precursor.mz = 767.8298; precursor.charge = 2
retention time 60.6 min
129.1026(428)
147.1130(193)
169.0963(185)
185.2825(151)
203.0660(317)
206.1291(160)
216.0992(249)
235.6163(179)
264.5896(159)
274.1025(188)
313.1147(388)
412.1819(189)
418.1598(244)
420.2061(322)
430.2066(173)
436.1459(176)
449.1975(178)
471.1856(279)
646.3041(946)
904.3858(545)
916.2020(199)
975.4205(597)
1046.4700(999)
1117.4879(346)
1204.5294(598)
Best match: DSQSAAAEEPETDGK
Assignment confidence: firm
Other possibilities: none
Precursor error: +1.3 ppm
Explained intensity: 79%
Observed mass: 1533.645 Da
Order taken from the database: D1-S2, P10-E11, T12-G14
What each peak is: 147.11 (y1 +K), 420.21 (y4 +TDG), 646.30 (y6 +PE), 904.39 (y8 +EE), 975.42 (y9 +A), 1046.47 (y10 +A), 1117.49 (y11 +A), 1204.53 (y12 +S), 203.07 (b2 +DS), 418.16 (b4 +QS), 129.10 (y1-18), 313.11 (b3-18), 471.19 (b5-18), 216.10 (int SQ), 274.10 (int TDG)

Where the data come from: The sample was prepared from Mus musculus. Protease for the digest: trypsin. Measured on Q Exactive Plus (HCD).